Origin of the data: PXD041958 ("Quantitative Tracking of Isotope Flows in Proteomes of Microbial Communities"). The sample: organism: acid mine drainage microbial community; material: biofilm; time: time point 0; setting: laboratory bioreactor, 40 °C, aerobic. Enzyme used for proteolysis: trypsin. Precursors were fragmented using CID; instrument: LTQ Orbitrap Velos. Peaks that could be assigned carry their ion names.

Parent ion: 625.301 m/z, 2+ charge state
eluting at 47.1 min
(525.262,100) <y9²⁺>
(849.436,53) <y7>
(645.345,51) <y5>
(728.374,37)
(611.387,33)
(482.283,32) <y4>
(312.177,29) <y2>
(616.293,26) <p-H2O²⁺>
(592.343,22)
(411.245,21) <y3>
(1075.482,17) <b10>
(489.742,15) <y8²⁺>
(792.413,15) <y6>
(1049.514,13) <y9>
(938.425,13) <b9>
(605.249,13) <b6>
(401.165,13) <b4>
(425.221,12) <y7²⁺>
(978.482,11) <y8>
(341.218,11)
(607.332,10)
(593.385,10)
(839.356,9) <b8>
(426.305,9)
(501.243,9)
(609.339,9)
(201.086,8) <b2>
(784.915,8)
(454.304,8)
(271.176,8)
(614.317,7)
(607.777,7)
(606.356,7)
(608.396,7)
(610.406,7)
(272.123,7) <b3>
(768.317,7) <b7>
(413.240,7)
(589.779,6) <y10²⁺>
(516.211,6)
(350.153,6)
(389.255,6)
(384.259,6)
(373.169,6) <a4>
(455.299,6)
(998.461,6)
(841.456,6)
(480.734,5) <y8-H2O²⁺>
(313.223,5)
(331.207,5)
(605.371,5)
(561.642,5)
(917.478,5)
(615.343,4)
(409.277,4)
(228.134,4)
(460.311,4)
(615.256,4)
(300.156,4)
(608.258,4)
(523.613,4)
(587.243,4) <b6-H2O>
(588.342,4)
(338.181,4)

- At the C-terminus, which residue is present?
  The residue is arginine (R).

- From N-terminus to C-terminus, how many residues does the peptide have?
  11 residues long.

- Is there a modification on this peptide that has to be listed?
  No.

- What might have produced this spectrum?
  {"AEAEGFYAVHR": "very strong"}

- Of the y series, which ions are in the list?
  y2, y3, y4, y5, y6, y7, y8, y9 and y10.

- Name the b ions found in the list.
  b2, b3, b4, b6, b7, b8, b9 and b10.